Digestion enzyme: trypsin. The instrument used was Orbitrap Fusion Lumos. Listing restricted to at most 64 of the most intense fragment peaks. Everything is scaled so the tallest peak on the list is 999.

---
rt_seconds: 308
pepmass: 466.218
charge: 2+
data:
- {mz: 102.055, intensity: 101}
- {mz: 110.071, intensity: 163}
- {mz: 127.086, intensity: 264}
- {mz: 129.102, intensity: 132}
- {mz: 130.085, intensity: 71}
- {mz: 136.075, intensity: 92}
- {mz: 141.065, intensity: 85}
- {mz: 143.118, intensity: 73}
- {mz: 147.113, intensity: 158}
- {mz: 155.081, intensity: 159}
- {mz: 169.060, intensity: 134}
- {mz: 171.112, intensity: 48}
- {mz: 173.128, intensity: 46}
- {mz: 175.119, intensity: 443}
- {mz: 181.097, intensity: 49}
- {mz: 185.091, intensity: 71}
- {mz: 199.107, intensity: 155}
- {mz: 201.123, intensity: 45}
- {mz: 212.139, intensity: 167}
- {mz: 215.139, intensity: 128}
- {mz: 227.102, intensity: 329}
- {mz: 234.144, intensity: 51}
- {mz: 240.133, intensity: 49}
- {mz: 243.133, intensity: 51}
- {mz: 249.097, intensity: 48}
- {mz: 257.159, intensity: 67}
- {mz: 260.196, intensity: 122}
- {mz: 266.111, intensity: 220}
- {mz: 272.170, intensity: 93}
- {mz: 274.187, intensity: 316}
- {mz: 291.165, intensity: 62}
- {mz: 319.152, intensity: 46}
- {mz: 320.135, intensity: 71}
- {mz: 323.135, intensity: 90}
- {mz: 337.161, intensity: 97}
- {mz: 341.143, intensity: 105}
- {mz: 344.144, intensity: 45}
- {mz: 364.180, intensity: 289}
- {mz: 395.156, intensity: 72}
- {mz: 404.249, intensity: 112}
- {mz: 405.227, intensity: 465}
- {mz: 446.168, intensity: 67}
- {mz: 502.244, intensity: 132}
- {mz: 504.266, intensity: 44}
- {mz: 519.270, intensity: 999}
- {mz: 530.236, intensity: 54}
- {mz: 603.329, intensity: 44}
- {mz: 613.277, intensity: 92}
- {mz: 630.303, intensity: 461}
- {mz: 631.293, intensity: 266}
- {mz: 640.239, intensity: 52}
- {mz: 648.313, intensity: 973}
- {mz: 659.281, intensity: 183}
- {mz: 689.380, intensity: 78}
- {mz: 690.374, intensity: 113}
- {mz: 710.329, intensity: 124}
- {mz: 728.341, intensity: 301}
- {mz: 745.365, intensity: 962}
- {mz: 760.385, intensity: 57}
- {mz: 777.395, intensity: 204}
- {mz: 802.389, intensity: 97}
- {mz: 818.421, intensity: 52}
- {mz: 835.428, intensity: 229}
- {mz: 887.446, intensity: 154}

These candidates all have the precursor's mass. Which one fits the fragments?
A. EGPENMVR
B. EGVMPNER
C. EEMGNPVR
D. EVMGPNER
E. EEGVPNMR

EGPENMVR, choice A.

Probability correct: 0.99
Identified fragments: 102.055 [a1], 127.086 [int GP-CO], 155.081 [int GP], 169.060 [b2-H2O], 175.119 [y1], 199.107 [int PE-CO], 227.102 [int PE], 257.159 [y2-NH3], 266.111 [b3-H2O], 274.187 [y2], 323.135 [int PEN-H2O], 341.143 [int PEN], 364.180 [y6-H2O++], 395.156 [b4-H2O], 405.227 [y3], 502.244 [y4-NH3], 519.270 [y4], 630.303 [y5-H2O], 640.239 [b6-H2O], 648.313 [y5], 728.341 [y6-NH3], 745.365 [y6], 802.389 [y7]